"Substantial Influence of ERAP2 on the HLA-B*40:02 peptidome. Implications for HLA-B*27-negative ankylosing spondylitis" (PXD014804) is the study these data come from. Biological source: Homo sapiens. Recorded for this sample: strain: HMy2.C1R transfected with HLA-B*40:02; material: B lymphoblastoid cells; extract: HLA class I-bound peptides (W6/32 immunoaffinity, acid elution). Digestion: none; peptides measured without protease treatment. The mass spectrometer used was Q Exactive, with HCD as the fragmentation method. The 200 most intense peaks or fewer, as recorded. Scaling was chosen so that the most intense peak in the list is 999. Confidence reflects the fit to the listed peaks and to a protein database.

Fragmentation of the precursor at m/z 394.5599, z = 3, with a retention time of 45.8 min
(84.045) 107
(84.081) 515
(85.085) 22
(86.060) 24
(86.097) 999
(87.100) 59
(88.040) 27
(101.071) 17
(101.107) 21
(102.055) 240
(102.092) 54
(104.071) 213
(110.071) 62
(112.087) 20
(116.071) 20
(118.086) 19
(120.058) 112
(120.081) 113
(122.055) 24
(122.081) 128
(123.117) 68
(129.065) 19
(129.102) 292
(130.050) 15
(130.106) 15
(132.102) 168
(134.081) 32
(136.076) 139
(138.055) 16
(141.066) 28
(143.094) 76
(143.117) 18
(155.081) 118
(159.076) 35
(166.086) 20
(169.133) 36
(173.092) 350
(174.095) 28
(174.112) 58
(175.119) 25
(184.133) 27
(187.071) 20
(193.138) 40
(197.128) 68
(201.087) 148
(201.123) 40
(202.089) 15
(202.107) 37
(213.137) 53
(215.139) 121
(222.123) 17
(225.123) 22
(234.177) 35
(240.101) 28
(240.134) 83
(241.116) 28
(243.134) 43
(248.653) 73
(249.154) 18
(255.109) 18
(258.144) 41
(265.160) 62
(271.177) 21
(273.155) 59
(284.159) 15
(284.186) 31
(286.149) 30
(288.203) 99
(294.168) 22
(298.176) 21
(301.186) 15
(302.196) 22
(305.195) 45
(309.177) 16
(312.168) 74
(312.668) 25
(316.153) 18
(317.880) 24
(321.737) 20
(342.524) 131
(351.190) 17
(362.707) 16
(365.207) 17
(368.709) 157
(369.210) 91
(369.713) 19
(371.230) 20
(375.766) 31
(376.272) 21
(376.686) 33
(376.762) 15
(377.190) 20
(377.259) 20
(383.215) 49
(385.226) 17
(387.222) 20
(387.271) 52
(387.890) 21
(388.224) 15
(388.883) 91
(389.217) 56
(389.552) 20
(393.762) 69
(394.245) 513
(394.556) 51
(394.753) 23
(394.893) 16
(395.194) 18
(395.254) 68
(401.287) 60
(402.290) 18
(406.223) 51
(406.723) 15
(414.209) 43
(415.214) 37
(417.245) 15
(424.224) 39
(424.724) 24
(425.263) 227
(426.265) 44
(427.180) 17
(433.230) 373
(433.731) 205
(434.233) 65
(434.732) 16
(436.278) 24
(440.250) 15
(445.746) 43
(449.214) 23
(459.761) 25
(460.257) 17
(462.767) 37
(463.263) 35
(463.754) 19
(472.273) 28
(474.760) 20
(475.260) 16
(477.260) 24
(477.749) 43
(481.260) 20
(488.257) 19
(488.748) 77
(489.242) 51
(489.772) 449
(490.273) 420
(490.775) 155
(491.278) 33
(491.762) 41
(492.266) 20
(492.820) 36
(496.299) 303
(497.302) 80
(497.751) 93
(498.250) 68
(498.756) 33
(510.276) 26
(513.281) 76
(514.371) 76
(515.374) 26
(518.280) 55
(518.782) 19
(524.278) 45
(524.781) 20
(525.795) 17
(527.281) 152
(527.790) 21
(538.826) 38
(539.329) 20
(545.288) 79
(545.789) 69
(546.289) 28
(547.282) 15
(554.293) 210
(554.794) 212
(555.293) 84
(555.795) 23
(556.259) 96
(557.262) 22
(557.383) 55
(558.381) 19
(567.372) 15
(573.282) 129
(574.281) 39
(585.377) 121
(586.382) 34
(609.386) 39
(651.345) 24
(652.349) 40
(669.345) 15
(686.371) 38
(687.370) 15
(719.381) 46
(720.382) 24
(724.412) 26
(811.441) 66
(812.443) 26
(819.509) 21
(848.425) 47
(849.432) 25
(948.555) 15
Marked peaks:
E-18 immonium	84.05
K-17 immonium	84.08
K-17 immonium isotope	85.09
L/I immonium	86.10
L/I immonium isotope	87.10
D immonium	88.04
a1	101.11
E immonium	102.06
H immonium	110.07
R-17 immonium	112.09
y1	132.10
y3(2+)	213.14
b2-18	240.13
b2-17	241.12
y4(2+)	248.65
y4(2+) isotope	249.15
b2	258.14
y2-17	271.18
y2	288.20
y5(2+)	305.20
y6(2+)	362.71
internal AHR	365.21
b3	371.23
parent-17(3+)	388.88
parent-17(3+) isotope	389.22
parent-17(3+) 2nd isotope	389.55
y7(2+)	406.22
y7(2+) isotope	406.72
y3	425.26
y3 isotope	426.27
b4-18	440.25
y8(2+)	462.77
y4	496.30
y4 isotope	497.30
y9-18(2+)	518.28
y9-18(2+) isotope	518.78
b9(2+)	525.80
b5-17	556.26
b5-17 isotope	557.26
b5	573.28
b5 isotope	574.28
y5	609.39
b6-17	669.35
b6	686.37
b6 isotope	687.37
y6	724.41
y7	811.44
y7 isotope	812.44
Peptide: KELSDIAHRI
Chance of being right: 0.99
Chemical formula: C51H88N16O16 | Explained intensity: 32% | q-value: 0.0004 | Protein: Fructose-bisphosphate aldolase A (ALDOA, P04075)